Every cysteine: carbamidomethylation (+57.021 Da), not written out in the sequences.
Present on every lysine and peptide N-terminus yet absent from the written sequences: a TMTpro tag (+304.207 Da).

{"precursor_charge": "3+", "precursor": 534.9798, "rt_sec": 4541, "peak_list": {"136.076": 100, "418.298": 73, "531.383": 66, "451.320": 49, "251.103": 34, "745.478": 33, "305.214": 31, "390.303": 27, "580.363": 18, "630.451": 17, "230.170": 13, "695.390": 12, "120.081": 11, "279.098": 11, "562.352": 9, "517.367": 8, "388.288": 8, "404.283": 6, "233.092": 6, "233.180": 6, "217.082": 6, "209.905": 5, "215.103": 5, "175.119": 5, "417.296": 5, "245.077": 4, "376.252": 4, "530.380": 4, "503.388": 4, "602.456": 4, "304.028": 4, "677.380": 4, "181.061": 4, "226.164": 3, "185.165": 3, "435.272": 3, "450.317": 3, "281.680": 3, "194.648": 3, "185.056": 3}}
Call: ILVDYDEK
Match probability: 99%
PTMs: only the fixed ones; Elemental formula: C61[13C]14H121N11[15N]4O22; Calculated monoisotopic mass: 1601.9162 Da; Mass error: +0.9 ppm; Backbone bonds with an ion: 7 of 7; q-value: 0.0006; Source protein: 4-hydroxyphenylpyruvate dioxygenase (Hpd, P32755); Location: 322-329; Measured neutral mass: 1601.918 Da; Order not fixed by the main ion series: none
Interpreted peaks: 136.076 -> imm(Y); 215.103 -> internal VD; 217.082 -> internal DE-28; 226.164 -> y1^2; 245.077 -> internal DE; 251.103 -> internal DY-28; 279.098 -> internal DY; 281.680 -> y2-18^2; 305.214 -> intact tag; 390.303 -> a1; 418.298 -> b1; 451.320 -> y1; 503.388 -> a2; 531.383 -> b2; 562.352 -> y2-18; 580.363 -> y2; 602.456 -> a3; 630.451 -> b3; 677.380 -> y3-18; 695.390 -> y3; 745.478 -> b4

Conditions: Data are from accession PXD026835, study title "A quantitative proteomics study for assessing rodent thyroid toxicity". Biological source: Rattus norvegicus. Recorded for this sample: strain: Wistar (RjHan:WI), male; material: liver; fraction: 1. The proteins had been digested by trypsin. Note that the data were acquired on Q Exactive HF with HCD fragmentation.